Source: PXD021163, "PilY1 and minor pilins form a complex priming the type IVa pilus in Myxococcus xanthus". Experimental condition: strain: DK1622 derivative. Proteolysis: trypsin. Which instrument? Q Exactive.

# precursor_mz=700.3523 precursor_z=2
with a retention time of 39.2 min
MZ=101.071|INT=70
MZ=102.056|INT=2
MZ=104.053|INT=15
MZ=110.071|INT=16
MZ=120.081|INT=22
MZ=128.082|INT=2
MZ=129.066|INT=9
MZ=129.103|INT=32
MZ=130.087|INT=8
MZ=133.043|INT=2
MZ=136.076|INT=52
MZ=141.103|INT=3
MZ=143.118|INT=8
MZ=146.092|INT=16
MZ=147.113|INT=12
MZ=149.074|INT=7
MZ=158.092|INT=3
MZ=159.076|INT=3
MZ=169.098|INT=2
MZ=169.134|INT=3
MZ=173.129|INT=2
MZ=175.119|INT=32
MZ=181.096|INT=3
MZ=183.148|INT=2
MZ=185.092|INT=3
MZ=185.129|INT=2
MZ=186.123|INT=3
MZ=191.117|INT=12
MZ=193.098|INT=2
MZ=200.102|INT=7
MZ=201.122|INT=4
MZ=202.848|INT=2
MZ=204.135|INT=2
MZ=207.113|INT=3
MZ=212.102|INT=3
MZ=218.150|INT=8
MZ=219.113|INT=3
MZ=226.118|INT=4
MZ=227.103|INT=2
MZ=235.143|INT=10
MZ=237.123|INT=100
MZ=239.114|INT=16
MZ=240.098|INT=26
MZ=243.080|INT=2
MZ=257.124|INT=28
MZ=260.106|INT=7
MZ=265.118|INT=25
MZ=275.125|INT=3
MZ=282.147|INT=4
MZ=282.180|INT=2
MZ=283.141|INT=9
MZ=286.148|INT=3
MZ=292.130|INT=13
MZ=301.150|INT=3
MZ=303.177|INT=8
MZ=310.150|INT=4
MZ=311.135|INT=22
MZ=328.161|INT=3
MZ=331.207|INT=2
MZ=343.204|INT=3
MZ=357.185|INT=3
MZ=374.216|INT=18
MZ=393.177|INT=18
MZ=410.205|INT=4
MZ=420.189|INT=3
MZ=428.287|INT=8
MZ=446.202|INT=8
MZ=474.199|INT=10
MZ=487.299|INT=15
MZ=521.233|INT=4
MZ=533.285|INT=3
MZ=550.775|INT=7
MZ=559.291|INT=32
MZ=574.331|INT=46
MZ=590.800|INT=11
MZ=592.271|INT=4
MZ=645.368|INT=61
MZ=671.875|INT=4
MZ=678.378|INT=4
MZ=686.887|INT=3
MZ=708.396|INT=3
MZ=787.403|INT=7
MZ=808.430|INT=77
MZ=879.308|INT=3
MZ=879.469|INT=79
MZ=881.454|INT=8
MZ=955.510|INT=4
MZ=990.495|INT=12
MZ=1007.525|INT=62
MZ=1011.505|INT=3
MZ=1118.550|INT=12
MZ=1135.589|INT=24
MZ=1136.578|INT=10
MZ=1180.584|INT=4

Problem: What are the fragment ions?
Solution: 101.071 is imm. Q, 136.076 is imm. Y, 158.092 is y_1-NH3, 159.076 is AS internal, 173.129 is SL-CO internal, 175.119 is y_1, 185.129 is LA internal, 200.102 is QA internal, 201.122 is SL internal, 237.123 is a_2, 257.124 is QQ internal, 265.118 is b_2, 286.148 is y_2-NH3, 292.130 is YQ internal, 303.177 is y_2, 328.161 is QQA internal, 357.185 is y_3-NH3, 374.216 is y_3, 393.177 is b_3, 420.189 is YQQ internal, 487.299 is y_4, 521.233 is b_4, 559.291 is y_10-H2O++, 574.331 is y_5, 592.271 is b_5, 645.368 is y_6, 808.430 is y_7, 879.469 is y_8, 990.495 is y_9-NH3, 1007.525 is y_9, 1118.550 is y_10-NH3, 1135.589 is y_10

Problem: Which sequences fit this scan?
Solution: TYQQAYASLAQR (99%)